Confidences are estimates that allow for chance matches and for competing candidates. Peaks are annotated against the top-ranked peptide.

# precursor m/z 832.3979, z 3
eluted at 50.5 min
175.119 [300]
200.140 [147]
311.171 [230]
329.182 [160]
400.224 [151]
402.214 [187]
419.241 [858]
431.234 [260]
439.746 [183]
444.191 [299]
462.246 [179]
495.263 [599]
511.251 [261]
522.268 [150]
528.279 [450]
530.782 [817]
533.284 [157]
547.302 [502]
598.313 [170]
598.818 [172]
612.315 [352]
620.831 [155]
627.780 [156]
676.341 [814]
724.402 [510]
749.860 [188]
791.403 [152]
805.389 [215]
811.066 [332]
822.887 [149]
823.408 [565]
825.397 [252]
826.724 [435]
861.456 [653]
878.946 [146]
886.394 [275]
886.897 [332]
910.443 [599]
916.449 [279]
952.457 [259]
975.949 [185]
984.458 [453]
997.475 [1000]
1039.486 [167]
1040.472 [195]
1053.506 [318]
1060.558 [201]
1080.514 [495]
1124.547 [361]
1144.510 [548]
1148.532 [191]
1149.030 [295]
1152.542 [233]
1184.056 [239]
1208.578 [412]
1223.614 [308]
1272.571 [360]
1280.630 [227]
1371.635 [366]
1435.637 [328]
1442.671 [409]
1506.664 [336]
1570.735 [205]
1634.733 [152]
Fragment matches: [(175.12, "y1"), (419.24, "y3"), (547.30, "y4"), (676.34, "y5"), (823.41, "y6"), (910.44, "y7"), (997.48, "y8"), (1144.51, "y9"), (1272.57, "y10"), (1435.64, "y11"), (1506.66, "y12"), (1634.73, "y13"), (886.39, "y14²⁺"), (984.46, "y16²⁺"), (1148.53, "y19²⁺"), (1184.06, "y20²⁺"), (200.14, "b2"), (329.18, "b3"), (400.22, "b4"), (528.28, "b5"), (724.40, "b7"), (861.46, "b8"), (431.23, "b8²⁺"), (495.26, "b9²⁺"), (1060.56, "b10"), (530.78, "b10²⁺"), (1223.61, "b11"), (612.32, "b11²⁺"), (749.86, "b13²⁺"), (402.21, "y3-NH3"), (1080.51, "y9-CH4SO"), (1208.58, "y10-CH4SO"), (627.78, "y10-H2O²⁺"), (1371.64, "y11-CH4SO"), (1442.67, "y12-CH4SO"), (1570.74, "y13-CH4SO"), (952.46, "y16-CH4SO²⁺"), (975.95, "y16-NH3²⁺"), (1039.49, "y17-H2O²⁺"), (311.17, "b3-H2O"), (511.25, "b5-NH3"), (522.27, "b10-NH3²⁺"), (811.07, "p-CH4SO³⁺"), (826.72, "p-NH3³⁺"), (462.25, "internal-QPVH"), (533.28, "internal-PVHQA"), (886.90, "y14²⁺ 13C"), (1149.03, "y19²⁺ 13C")]
Ranking:
#1 KAEAQPVHQAYQM(ox)SSFEQPFR [confident]
Modified residues: oxidation on M13
Calculated mass: 2494.1699 Da
Bond coverage: 18 of 20
Protein: Zinc finger protein 148 (ZNF148, Q9UQR1)
Location: 714-734
Observed mass: 2494.172 Da
Residues the ladder does not order: P6-V7, P19-F20

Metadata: In terms of species, the sample is from Homo sapiens. Conditions of this sample: treatment: SP1 motif DNA; method: label-free. The enzyme used for digestion was trypsin. Precursor fragmentation: HCD.